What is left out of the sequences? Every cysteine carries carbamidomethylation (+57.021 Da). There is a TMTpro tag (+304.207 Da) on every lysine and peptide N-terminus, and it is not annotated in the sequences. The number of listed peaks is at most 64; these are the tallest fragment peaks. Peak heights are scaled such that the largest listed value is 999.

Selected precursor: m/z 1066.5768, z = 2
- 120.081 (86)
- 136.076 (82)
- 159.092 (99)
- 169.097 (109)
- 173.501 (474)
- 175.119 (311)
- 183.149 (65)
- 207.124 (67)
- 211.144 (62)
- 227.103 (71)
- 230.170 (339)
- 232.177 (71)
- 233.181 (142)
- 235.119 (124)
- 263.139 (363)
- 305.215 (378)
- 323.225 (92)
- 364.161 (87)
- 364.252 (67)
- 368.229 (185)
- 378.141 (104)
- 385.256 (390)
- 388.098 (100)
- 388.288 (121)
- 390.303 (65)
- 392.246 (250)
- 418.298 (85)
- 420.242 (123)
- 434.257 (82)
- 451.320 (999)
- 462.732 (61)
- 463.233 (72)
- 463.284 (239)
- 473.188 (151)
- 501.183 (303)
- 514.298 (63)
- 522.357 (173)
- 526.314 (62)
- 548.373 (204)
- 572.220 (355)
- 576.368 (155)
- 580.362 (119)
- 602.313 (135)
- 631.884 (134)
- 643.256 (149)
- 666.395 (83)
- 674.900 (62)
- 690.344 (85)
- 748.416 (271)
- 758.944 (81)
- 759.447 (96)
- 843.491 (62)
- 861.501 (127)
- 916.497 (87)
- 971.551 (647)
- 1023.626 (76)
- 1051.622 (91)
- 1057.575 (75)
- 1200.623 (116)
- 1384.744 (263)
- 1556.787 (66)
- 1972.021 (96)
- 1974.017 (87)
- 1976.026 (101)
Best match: SALGDLANDSSLGLEPLR (almost certain, 99%)
Calculated mass: 2131.1446 Da
Mass error: -2.6 ppm
Explained intensity: 37%
Bonds covered: 10 of 17
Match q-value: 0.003
Observed mass: 2131.139 Da
Peak identities:
- 120.081 (86) <n/a>
- 136.076 (82) <n/a>
- 159.092 (99) <n/a>
- 169.097 (109) <n/a>
- 173.501 (474) <n/a>
- 175.119 (311) <y1>
- 183.149 (65) <n/a>
- 207.124 (67) <n/a>
- 211.144 (62) <n/a>
- 227.103 (71) <n/a>
- 230.170 (339) <n/a>
- 232.177 (71) <n/a>
- 233.181 (142) <n/a>
- 235.119 (124) <n/a>
- 263.139 (363) <n/a>
- 305.215 (378) <intact tag>
- 323.225 (92) <n/a>
- 364.161 (87) <n/a>
- 364.252 (67) <a1>
- 368.229 (185) <y3-NH3>
- 378.141 (104) <n/a>
- 385.256 (390) <y3>
- 388.098 (100) <n/a>
- 388.288 (121) <n/a>
- 390.303 (65) <n/a>
- 392.246 (250) <b1>
- 418.298 (85) <n/a>
- 420.242 (123) <n/a>
- 434.257 (82) <n/a>
- 451.320 (999) <n/a>
- 462.732 (61) <n/a>
- 463.233 (72) <n/a>
- 463.284 (239) <b2>
- 473.188 (151) <n/a>
- 501.183 (303) <n/a>
- 514.298 (63) <y4>
- 522.357 (173) <n/a>
- 526.314 (62) <n/a>
- 548.373 (204) <a3>
- 572.220 (355) <n/a>
- 576.368 (155) <b3>
- 580.362 (119) <n/a>
- 602.313 (135) <n/a>
- 631.884 (134) <n/a>
- 643.256 (149) <n/a>
- 666.395 (83) <y6-H2O>
- 674.900 (62) <n/a>
- 690.344 (85) <n/a>
- 748.416 (271) <b5>
- 758.944 (81) <n/a>
- 759.447 (96) <n/a>
- 843.491 (62) <b6-H2O>
- 861.501 (127) <b6>
- 916.497 (87) <n/a>
- 971.551 (647) <y9>
- 1023.626 (76) <n/a>
- 1051.622 (91) <n/a>
- 1057.575 (75) <p-H2O++>
- 1200.623 (116) <y11>
- 1384.744 (263) <y13>
- 1556.787 (66) <y15>
- 1972.021 (96) <n/a>
- 1974.017 (87) <n/a>
- 1976.026 (101) <n/a>

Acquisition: The sample under study is from Rattus norvegicus. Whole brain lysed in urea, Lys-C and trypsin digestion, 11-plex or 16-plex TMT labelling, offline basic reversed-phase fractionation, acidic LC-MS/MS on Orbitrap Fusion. Conditions of this sample: material: whole brain. The digesting enzyme was trypsin. For these measurements the instrument was Orbitrap Fusion and fragmentation was done by HCD.